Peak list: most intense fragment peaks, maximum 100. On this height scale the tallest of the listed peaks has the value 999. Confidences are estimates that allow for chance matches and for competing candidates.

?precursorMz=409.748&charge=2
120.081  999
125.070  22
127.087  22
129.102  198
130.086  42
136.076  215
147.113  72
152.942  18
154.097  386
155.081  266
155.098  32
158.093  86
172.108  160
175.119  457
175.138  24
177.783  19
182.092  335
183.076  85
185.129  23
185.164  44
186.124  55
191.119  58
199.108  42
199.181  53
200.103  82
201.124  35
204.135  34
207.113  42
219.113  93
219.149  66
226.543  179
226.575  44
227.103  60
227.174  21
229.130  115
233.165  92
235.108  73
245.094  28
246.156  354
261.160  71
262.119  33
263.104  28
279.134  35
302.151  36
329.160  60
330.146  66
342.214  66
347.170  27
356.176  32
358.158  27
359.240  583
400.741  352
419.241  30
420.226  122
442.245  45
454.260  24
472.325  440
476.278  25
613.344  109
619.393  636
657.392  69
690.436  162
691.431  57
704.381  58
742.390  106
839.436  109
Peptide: QAFLIAR
Probability: 99%
Molecular formula: C38H63N11O9
Bond coverage: 6 of 6
Source protein: DUF4940 domain-containing protein (Ferpe_1365, H9UD48)
Observed mass: 817.481 Da
Order not fixed by the main ion series: none
Marked peaks:
m/z 175.119: y1
m/z 246.156: y2
m/z 359.240: y3
m/z 472.325: y4
m/z 619.393: y5
m/z 690.436: y6
m/z 200.103: b2
m/z 347.170: b3
m/z 158.093: y1-NH3
m/z 229.130: y2-NH3
m/z 342.214: y3-NH3
m/z 182.092: b2-H2O
m/z 183.076: b2-NH3
m/z 329.160: b3-H2O
m/z 330.146: b3-NH3
m/z 442.245: b4-H2O
m/z 172.108: a2
m/z 400.741: prec-H2O++
m/z 185.129: internal IA
m/z 191.119: internal AF-CO
m/z 199.181: internal LI-CO
m/z 219.113: internal AF
m/z 227.174: internal LI
m/z 233.165: internal FL-CO
m/z 261.160: internal FL
m/z 120.081: immonium F

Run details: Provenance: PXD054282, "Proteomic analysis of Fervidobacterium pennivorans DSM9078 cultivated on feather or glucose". The sample derives from Fervidobacterium pennivorans DSM 9078. Recorded for this sample: strain: DSM 9078; genome: CP003260. Proteolytic enzyme: trypsin. Data were collected on Orbitrap Exploris 480.